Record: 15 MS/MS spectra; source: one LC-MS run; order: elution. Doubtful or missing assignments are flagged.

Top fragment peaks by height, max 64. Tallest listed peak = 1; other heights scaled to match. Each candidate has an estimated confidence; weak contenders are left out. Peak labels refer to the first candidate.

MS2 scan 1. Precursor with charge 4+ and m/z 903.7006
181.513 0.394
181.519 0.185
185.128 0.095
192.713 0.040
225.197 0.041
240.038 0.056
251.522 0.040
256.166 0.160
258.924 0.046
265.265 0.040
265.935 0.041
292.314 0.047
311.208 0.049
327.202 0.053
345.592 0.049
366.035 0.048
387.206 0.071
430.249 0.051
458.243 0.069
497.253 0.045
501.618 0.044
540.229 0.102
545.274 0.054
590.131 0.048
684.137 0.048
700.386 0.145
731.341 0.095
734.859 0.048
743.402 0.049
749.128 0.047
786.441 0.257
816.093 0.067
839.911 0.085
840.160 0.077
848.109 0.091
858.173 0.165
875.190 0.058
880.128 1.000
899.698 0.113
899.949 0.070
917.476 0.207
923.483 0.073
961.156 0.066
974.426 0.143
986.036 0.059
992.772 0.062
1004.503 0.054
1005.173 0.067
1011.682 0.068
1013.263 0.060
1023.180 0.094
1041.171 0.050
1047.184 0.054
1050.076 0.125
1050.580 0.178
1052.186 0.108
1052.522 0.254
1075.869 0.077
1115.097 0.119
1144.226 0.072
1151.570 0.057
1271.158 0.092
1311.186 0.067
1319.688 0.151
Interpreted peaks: b2 at 185.128; b3 at 256.166; b4 at 387.206; a5 at 430.249; b5 at 458.243; internal PPSEE at 540.229; b6 at 545.274; y23+++ at 700.386; b8 at 731.341; y24+++ at 743.402; y17++ at 786.441; y35++++ at 839.911; y35++++ M+1 at 840.160; y28+++ at 880.128; y30+++ at 961.156; b10 at 974.426; y32+++ at 1023.180; y23++ at 1050.076; y23++ M+1 at 1050.580; y33+++ at 1052.186; y33+++ M+1 at 1052.522; y34+++ at 1075.869; y27++ at 1271.158; y28-NH3++ at 1311.186; y28++ at 1319.688
Peptide candidates:
  ALAMASGEDQPPSEEPSSAGKPAAAGKPAPARAPSPGR, probability 90%

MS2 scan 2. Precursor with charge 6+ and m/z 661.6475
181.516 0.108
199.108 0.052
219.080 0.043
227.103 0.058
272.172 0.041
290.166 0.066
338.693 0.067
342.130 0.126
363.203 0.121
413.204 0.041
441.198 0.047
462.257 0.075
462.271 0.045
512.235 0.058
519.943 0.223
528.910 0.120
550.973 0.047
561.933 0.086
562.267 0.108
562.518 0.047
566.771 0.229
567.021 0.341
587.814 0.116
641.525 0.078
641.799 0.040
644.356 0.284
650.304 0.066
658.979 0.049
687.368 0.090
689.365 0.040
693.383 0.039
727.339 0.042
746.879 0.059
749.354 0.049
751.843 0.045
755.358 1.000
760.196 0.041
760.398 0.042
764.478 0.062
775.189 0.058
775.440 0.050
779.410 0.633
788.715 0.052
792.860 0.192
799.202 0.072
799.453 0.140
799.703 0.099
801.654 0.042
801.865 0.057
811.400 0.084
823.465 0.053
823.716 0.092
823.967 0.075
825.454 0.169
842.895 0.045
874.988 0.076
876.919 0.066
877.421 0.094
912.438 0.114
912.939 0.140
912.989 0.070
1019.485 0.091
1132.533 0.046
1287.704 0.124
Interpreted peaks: b2 at 219.080; internal PED at 342.130; internal VPED at 441.198; internal PEDVA at 512.235; b12++ at 650.304; y13++ at 689.365; y14++ at 746.879; y21+++ at 755.358; b15-H2O++ at 792.860; b15++ at 801.865; y15++ at 811.400; y16++ at 876.919; y16++ M+1 at 877.421; y17++ at 912.438; y17++ M+1 at 912.939; y19++ at 1019.485; y21++ at 1132.533
Peptide candidates:
  MSSLSQVHLNDSMATVPEDVAMEDAVHTHATPSNSKK, probability 90%

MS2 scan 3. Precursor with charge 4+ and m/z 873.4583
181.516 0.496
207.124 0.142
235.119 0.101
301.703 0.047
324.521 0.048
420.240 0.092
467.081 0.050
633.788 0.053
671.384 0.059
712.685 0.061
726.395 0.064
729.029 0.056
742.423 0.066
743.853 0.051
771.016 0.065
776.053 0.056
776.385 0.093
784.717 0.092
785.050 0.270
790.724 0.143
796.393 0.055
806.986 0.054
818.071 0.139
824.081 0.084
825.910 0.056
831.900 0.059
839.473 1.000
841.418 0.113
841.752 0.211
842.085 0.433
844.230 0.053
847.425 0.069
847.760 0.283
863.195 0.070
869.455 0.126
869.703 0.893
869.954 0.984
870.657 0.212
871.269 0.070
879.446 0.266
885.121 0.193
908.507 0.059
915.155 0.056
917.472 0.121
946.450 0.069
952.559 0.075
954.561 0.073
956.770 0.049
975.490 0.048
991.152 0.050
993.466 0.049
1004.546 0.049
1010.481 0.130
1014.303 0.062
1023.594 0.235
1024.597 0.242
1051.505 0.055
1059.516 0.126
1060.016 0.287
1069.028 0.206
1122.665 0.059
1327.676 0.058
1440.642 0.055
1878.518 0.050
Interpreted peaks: y9++ at 420.240; y7 at 671.384; b7-NH3 at 726.395; y8 at 742.423; y9 at 839.473; y10 at 952.559; y21++ at 1004.546; y11 at 1023.594; y11 M+1 at 1024.597; b22-NH3++ at 1059.516; b22-NH3++ M+1 at 1060.016; y12 at 1122.665
Peptide candidates:
  QGPLPHLPNSGAGEQGHPGGFVPHVALPAGPTLAGR, probability 60%

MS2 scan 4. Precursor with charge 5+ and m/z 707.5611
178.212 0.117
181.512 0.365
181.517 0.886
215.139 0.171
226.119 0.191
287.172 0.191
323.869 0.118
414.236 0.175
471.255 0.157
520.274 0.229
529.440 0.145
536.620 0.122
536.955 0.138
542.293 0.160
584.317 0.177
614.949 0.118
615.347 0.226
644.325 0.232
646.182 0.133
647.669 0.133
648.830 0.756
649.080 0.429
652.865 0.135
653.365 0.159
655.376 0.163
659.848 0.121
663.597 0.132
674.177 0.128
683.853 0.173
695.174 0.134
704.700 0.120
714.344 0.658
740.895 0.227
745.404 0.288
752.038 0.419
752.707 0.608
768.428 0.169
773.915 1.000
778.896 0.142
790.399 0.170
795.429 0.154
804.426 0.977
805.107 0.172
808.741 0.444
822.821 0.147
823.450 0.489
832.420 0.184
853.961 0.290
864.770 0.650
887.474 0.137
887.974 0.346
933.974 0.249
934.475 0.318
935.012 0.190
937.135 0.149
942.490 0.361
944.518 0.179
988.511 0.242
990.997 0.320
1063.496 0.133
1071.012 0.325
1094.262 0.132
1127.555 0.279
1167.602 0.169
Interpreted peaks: internal PAG at 226.119; b5 at 414.236; b6 at 471.255; y14+++ at 536.620; y14+++ M+1 at 536.955; b7 at 542.293; b8 at 655.376; y11++ at 683.853; y18+++ at 714.344; y19+++ at 752.038; y14++ at 804.426; y21+++ at 808.741; y22+++ at 832.420; y15++ at 853.961; y23+++ at 864.770; y16++ at 933.974; y16++ M+1 at 934.475; b11 at 942.490; y17++ at 990.997; y18++ at 1071.012; y19++ at 1127.555; b14 at 1167.602
Peptide candidates:
  ASGVVGALATDPAGLLC(cam)NC(cam)VGALAEAC(cam)KHPELRR, probability 90%

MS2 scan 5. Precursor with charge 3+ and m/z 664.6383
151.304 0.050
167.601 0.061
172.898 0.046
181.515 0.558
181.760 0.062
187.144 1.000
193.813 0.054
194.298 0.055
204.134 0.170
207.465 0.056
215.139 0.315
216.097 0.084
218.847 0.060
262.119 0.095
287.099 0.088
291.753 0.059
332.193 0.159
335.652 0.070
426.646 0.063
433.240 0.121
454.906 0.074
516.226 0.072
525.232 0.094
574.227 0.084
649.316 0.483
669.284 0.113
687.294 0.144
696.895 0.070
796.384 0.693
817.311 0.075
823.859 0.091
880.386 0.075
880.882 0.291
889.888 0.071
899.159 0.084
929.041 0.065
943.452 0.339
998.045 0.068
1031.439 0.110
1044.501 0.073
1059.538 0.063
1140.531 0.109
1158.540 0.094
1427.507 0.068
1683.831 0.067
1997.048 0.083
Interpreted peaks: a2 at 187.144; y2 at 204.134; b2 at 215.139; internal NT at 216.097; internal FN at 262.119; internal GGGD at 287.099; y4 at 332.193; y5 at 433.240; y7 at 649.316; b8-H2O at 669.284; b8 at 687.294; y8 at 796.384; y16-NH3++ at 823.859; y18-H2O++ at 880.386; y9 at 943.452; b11-H2O at 1031.439; y10 at 1044.501; y11-H2O at 1140.531; y11 at 1158.540
Peptide candidates:
  TIGGGDDAFNTFFSETGAGK, probability 99%

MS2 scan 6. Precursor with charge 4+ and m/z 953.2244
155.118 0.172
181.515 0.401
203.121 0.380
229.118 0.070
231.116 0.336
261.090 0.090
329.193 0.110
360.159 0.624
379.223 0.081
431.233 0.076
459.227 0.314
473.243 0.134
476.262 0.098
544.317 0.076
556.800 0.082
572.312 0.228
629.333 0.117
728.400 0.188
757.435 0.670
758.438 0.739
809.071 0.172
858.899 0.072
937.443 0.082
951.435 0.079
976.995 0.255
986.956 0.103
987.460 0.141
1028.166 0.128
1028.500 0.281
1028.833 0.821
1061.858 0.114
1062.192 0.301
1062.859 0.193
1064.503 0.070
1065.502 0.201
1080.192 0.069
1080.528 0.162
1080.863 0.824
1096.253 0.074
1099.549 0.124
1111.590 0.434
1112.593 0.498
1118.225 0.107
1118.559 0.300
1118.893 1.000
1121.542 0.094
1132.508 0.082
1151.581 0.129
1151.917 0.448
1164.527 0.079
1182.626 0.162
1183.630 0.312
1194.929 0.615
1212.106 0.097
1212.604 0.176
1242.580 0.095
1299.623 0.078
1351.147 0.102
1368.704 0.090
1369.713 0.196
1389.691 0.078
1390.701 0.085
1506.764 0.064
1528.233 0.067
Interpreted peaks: a2 at 203.121; b2 at 231.116; y3 at 329.193; b3 at 360.159; y7++ at 379.223; a4 at 431.233; b4 at 459.227; internal MEVL at 473.243; y4 at 476.262; a5 at 544.317; b5 at 572.312; b6 at 629.333; b7 at 728.400; y7 at 757.435; y29+++ at 1028.166; y29+++ M+1 at 1028.500; y29+++ M+2 at 1028.833; y31+++ at 1080.192; y31+++ M+1 at 1080.528; y11 at 1111.590; y11 M+1 at 1112.593; y12 at 1182.626; y13 at 1368.704
Peptide candidates:
  VMEVLGVPYRDEPGASSAPVSYHWAPAADPALFPGR, probability 90%

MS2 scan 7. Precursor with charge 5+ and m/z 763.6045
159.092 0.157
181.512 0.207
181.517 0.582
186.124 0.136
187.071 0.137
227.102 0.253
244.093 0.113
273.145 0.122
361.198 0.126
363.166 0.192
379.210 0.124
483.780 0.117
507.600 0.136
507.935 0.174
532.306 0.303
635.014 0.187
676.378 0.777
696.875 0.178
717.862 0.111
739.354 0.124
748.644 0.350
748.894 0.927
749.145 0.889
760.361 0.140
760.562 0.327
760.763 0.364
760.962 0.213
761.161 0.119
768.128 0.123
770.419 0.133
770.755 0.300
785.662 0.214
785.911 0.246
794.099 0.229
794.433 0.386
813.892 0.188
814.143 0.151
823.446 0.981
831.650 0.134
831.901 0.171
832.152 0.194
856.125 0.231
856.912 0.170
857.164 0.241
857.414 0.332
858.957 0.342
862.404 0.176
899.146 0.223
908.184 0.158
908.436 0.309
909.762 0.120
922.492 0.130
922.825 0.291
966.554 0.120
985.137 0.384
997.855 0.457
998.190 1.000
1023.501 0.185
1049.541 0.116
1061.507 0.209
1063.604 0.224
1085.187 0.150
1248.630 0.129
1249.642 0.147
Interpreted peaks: imm(W) at 159.092; b5-H2O++ at 273.145; b3-H2O at 361.198; b3 at 379.210; y8++ at 483.780; y14+++ at 507.600; y14+++ M+1 at 507.935; y9++ at 532.306; b6 at 676.378; b12++ at 717.862; y21+++ at 770.419; y21+++ M+1 at 770.755; y22+++ at 794.099; y22+++ M+1 at 794.433; b7 at 823.446; y23+++ at 856.125; y16++ at 858.957; y25+++ at 922.492; y25+++ M+1 at 922.825; y8 at 966.554; y27+++ at 997.855; y27+++ M+1 at 998.190; b9 at 1049.541; y9 at 1063.604; b11 at 1248.630; b11 M+1 at 1249.642
Peptide candidates:
  HLQPSLFPEAQWAFFLGKPVPDSASPPPKPSWVR, probability 90%

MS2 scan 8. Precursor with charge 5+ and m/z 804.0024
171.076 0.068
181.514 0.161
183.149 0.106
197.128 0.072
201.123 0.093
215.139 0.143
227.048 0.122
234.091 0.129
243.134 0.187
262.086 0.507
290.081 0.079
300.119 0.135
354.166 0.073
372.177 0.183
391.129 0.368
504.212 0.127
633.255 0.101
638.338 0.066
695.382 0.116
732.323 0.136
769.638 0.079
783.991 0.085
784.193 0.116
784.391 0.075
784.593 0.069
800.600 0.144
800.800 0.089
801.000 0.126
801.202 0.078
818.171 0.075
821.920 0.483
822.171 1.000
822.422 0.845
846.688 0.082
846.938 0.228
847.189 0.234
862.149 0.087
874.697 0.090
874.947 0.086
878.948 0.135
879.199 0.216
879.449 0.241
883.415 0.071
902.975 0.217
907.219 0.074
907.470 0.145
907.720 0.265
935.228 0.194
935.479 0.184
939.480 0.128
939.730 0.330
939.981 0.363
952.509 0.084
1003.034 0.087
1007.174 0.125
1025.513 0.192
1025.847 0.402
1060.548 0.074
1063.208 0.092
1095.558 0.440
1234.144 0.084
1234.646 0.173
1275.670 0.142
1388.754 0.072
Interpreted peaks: a2 at 234.091; b2 at 262.086; internal EIE-H2O at 354.166; internal EIE at 372.177; b3 at 391.129; b4 at 504.212; b5 at 633.255; y11++ at 638.338; b6 at 732.323; precursor-NH3^5 at 800.600; precursor-NH3^5 M+1 at 800.800; precursor-NH3^5 M+2 at 801.000; precursor-NH3^5 M+3 at 801.202; y16++ at 902.975; y17++ at 952.509; y18++ at 1003.034; y27+++ at 1025.513; y27+++ M+1 at 1025.847; y19++ at 1060.548; y28+++ at 1063.208; y29+++ at 1095.558; y22++ at 1234.144; y22++ M+1 at 1234.646; y11 at 1275.670; y12 at 1388.754
Peptide candidates:
  TC(cam)EIEVPIGC(cam)DFKPLHDTVSDTILGGESERWTLLK, probability 90%

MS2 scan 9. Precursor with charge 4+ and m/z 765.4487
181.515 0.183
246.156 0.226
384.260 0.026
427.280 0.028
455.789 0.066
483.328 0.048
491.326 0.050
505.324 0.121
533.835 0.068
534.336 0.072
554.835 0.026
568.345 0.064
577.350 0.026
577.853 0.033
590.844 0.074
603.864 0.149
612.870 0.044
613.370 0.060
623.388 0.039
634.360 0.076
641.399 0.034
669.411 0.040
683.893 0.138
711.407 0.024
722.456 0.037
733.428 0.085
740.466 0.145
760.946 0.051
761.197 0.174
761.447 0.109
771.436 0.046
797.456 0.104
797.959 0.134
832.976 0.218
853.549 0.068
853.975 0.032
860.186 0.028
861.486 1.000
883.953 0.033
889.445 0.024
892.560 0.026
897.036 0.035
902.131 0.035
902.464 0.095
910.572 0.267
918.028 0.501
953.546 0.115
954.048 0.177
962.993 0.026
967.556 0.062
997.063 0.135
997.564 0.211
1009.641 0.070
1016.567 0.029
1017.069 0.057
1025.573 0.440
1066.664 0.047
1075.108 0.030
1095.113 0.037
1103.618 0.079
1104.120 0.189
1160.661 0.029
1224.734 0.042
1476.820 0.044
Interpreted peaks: y2 at 246.156; b4 at 384.260; b9++ at 427.280; b10++ at 455.789; b5 at 483.328; b11++ at 505.324; b12++ at 533.835; b12++ M+1 at 534.336; b13-H2O++ at 568.345; b13++ at 577.350; b13++ M+1 at 577.853; y11++ at 590.844; b14-H2O++ at 603.864; b14++ at 612.870; b14++ M+1 at 613.370; b7-H2O at 623.388; y12++ at 634.360; b7 at 641.399; b15++ at 669.411; y13++ at 683.893; b8-H2O at 722.456; y31++++ at 733.428; b8 at 740.466; precursor-H2O++++ at 760.946; precursor-NH3++++ at 761.197; precursor-NH3++++ M+1 at 761.447; y7 at 771.436; y16++ at 832.976; b9 at 853.549; y17++ at 861.486; b10-H2O at 892.560; b10 at 910.572; y18++ at 918.028; y19++ at 953.546; y19++ M+1 at 954.048; y9 at 967.556; y20++ at 997.063; y20++ M+1 at 997.564; b11 at 1009.641; y21-H2O++ at 1016.567; y21-NH3++ at 1017.069; y21++ at 1025.573; b12 at 1066.664; y22++ at 1075.108; y23-NH3++ at 1095.113; y23++ at 1103.618; y23++ M+1 at 1104.120; b14 at 1224.734
Peptide candidates:
  KAALVASVLGVGSALGAQVVSGRPVPLSLDAR, probability 99%

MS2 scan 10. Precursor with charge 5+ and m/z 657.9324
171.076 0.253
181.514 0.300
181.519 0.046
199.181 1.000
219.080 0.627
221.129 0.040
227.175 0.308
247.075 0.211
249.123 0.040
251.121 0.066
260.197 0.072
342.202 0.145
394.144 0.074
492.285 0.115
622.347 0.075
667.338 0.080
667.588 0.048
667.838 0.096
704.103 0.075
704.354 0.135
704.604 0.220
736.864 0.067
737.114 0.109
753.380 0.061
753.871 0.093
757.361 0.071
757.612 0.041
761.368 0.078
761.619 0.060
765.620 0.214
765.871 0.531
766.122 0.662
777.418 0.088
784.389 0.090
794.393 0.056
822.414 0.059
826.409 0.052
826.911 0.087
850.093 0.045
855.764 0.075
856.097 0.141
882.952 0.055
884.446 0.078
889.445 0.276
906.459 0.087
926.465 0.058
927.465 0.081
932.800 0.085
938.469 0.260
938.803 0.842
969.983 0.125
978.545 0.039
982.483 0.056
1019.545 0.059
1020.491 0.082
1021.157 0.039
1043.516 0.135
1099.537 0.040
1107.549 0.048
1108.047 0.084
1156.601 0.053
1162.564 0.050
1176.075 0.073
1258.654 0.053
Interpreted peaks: a2 at 199.181; b2 at 227.175; y2 at 260.197; b3 at 342.202; internal DMF at 394.144; y4 at 492.285; y13-NH3++ at 753.380; b13++ at 761.368; y7 at 777.418; y20+++ at 784.389; b7 at 822.414; y14++ at 826.409; y14++ M+1 at 826.911; y22+++ at 855.764; y22+++ M+1 at 856.097; y15++ at 882.952; y23+++ at 889.445; y8 at 906.459; y16++ at 926.465; y24+++ at 938.469; y24+++ M+1 at 938.803; y17++ at 969.983; y9 at 1019.545; y26+++ at 1020.491; y18++ at 1043.516; y19++ at 1107.549; y19++ M+1 at 1108.047; y10 at 1156.601; y20++ at 1176.075
Peptide candidates:
  LIDMFTTIHQFSSLEQHTHIEGLDTMLK, probability 99%

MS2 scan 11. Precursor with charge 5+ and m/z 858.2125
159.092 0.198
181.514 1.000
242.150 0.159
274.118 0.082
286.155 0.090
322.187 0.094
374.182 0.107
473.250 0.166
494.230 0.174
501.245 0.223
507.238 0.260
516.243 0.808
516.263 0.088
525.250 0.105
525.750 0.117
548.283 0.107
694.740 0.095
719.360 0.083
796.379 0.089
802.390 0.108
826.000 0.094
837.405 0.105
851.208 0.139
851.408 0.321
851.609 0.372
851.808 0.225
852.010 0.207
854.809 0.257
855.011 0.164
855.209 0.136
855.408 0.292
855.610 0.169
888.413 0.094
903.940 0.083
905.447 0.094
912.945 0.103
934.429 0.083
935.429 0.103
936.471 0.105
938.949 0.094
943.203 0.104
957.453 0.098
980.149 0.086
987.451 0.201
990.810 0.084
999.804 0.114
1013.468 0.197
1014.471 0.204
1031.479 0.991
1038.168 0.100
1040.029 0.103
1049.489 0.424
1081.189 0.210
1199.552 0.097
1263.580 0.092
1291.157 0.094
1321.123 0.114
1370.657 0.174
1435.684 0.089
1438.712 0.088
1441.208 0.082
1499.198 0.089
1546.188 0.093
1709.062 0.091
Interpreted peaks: imm(W) at 159.092; y2 at 322.187; a5 at 473.250; b5 at 501.245; y9-H2O++ at 516.243; y9++ at 525.250; y9++ M+1 at 525.750; y4 at 548.283; b15-NH3++ at 802.390; y7 at 837.405; precursor-NH3^5 at 854.809; precursor-NH3^5 M+1 at 855.011; precursor-NH3^5 M+2 at 855.209; precursor-NH3^5 M+3 at 855.408; b16++ at 903.940; y8-H2O at 934.429; b26+++ at 999.804; y9-H2O at 1031.479; y9 at 1049.489; b26++ at 1499.198
Peptide candidates:
  AGSWVVLQNC(cam)HLAPSWMTALDKIC(cam)EELQPDTTSPEFR, probability 60%

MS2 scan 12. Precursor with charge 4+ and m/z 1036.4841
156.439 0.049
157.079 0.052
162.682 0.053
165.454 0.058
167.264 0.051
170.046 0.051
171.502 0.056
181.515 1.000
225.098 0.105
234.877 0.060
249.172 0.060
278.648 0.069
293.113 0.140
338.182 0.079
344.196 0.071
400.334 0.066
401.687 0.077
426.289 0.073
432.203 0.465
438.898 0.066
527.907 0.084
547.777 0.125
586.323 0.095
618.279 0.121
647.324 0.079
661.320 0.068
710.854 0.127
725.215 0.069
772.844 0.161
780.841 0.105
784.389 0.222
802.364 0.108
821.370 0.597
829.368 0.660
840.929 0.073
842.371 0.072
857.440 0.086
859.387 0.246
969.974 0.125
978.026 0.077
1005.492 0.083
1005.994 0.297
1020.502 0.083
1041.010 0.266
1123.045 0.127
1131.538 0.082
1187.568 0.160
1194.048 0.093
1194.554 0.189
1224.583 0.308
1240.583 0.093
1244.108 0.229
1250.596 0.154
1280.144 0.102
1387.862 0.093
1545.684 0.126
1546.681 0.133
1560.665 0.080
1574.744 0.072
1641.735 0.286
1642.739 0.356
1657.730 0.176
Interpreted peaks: b2 at 225.098; b3 at 338.182; internal PVF at 344.196; y6++ at 401.687; y3 at 432.203; internal PVFLE at 586.323; y4 at 618.279; b12++ at 661.320; b13++ at 710.854; y13++ at 780.841; b14++ at 784.389; y6 at 802.364; y14++ at 829.368; b15++ at 840.929; y7 at 859.387; b17++ at 969.974; b18++ at 1005.492; b19++ at 1041.010; b11 at 1224.583; y27-NH3++ at 1545.684; y13 at 1560.665; y14 at 1657.730
Peptide candidates:
  SHLVFSHEVGMPVFLEEAAYELPPPSM(ox)C(cam)LGPSWPC(cam)R, probability 90%

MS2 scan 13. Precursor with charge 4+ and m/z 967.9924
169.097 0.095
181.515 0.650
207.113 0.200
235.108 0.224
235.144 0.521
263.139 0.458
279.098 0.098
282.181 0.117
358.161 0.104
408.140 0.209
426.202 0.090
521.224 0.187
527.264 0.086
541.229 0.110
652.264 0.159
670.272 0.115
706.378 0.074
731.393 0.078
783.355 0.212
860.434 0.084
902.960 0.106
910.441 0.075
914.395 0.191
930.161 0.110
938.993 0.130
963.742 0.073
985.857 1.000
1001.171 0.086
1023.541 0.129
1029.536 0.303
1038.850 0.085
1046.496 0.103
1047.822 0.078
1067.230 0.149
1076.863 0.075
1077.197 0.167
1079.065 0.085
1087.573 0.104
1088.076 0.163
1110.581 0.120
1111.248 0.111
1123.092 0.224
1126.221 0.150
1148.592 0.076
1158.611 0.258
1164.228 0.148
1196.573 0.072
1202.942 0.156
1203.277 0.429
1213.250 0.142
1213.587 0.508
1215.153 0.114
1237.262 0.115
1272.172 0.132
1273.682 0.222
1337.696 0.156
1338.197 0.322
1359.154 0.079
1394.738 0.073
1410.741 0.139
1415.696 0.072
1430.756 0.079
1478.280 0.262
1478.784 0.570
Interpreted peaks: internal PA at 169.097; a2 at 235.144; b2 at 263.139; internal YD at 279.098; internal PAI at 282.181; internal DEL at 358.161; internal YDE at 408.140; b3 at 426.202; internal YDEL at 521.224; internal PAIMN at 527.264; b4 at 541.229; b5-H2O at 652.264; b5 at 670.272; b6 at 783.355; b7 at 914.395; precursor-NH3++++ at 963.742; y29+++ at 985.857; y20++ at 1023.541; y30+++ at 1029.536; y31+++ at 1067.230; y21-NH3++ at 1079.065; y21++ at 1087.573; y21++ M+1 at 1088.076; y22++ at 1123.092; y33+++ at 1148.592; y23++ at 1158.611; y34+++ at 1202.942; y34+++ M+1 at 1203.277; y24++ at 1215.153; y25++ at 1272.172; y13 at 1273.682; y26++ at 1337.696; y26++ M+1 at 1338.197; y14 at 1410.741; y29++ at 1478.280; y29++ M+1 at 1478.784
Peptide candidates:
  YVYDELMPAIMNLAAQAVTQHVHGSGALLQQTGSVR, probability 90%

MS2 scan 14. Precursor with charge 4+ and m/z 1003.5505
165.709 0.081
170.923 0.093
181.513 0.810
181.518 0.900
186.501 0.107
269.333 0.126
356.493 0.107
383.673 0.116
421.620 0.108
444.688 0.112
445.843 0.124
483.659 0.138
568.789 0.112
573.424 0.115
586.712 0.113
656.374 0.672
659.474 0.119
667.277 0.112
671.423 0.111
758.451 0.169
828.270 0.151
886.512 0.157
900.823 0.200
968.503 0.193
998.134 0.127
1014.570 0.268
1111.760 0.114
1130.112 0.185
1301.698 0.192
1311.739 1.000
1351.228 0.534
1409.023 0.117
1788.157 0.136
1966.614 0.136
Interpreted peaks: y13++ at 656.374; y7 at 671.423; y8 at 758.451; y9 at 886.512; b18++ at 968.503; y10 at 1014.570; b21++ at 1130.112; y13 at 1311.739
Peptide candidates:
  NPQNIEALQQAGAM(ox)ALLRPLLLDNVPSIQQSAALALGR, probability 60%

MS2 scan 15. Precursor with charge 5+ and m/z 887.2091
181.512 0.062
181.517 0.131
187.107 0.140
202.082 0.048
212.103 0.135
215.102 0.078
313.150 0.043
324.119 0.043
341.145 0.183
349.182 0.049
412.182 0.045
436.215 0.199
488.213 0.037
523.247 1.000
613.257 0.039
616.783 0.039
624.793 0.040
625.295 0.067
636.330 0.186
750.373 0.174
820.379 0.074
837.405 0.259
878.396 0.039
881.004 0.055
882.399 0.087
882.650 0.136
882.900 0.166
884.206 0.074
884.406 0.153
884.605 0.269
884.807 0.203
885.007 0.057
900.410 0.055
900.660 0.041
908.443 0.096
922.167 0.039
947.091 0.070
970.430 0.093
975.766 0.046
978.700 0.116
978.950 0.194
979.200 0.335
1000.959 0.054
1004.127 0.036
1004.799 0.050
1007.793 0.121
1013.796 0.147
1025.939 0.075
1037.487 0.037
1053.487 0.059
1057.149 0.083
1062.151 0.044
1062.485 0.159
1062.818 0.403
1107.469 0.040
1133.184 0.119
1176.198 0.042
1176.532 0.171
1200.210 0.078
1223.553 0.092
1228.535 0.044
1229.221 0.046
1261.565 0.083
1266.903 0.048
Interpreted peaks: a2 at 187.107; b2 at 215.102; internal PNE at 341.145; y3 at 349.182; internal PNEA at 412.182; y4 at 436.215; internal FPNE at 488.213; y5 at 523.247; internal PNEASN at 613.257; y12++ at 624.793; y6 at 636.330; y7 at 750.373; y8-NH3 at 820.379; y8 at 837.405; y9 at 908.443; y10 at 1037.487; b28+++ at 1062.151; b28+++ M+1 at 1062.485; b28+++ M+2 at 1062.818
Peptide candidates:
  DVLDTMMHTFDKDGNGGVDYLEFVHSLFPNEASNISSSSR, probability 90%

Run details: The material is from Chlamydomonas reinhardtii. Recorded for this sample: strain: CC-4422 (dhc1b-3, mt+); genotype: dhc1b-3 temperature-sensitive dynein-2 heavy chain mutant; material: cilia; treatment: 34 °C for 10 hours, in situ DSSO cross-linking; medium: Tris-acetate-phosphate (TAP); extract: DSSO cross-linked peptides, size exclusion chromatography fraction; fraction: SEC B2. Cleavage enzyme: trypsin. Measured on Orbitrap Eclipse.